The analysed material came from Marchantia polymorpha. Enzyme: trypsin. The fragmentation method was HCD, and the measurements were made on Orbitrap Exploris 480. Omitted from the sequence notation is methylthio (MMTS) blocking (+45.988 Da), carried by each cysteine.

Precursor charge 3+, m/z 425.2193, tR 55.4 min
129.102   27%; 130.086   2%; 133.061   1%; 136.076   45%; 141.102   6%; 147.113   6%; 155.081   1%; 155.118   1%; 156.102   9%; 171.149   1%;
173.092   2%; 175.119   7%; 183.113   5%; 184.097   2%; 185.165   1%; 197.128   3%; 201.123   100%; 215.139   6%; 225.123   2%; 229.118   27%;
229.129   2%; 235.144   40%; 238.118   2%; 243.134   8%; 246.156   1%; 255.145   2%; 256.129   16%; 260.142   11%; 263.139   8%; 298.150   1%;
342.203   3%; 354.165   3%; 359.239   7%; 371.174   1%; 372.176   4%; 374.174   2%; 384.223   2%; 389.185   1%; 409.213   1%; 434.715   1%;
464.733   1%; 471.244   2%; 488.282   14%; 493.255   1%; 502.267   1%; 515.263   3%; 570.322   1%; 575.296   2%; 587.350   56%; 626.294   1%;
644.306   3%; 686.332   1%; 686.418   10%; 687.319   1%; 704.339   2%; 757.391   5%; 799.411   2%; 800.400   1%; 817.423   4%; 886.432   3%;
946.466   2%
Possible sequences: {"DIVELEM(ox)KH(ox)K": "leaning"}
Observed mass: 1272.636 Da
Matched peaks: y1-H2O = 129.102, y1-NH3 = 130.086, y1 = 147.113, a2 = 201.123, b2 = 229.118, internal IVE = 342.203, internal ELE-H2O = 354.165, internal ELE = 372.176, y6^2+ = 409.213, y7-H2O^2+ = 464.733, internal VELE = 471.244, y4 = 575.296, y5-H2O = 686.332, y5-NH3 = 687.319, y5 = 704.339, y6-H2O = 799.411, y6-NH3 = 800.400, y6 = 817.423, y7 = 946.466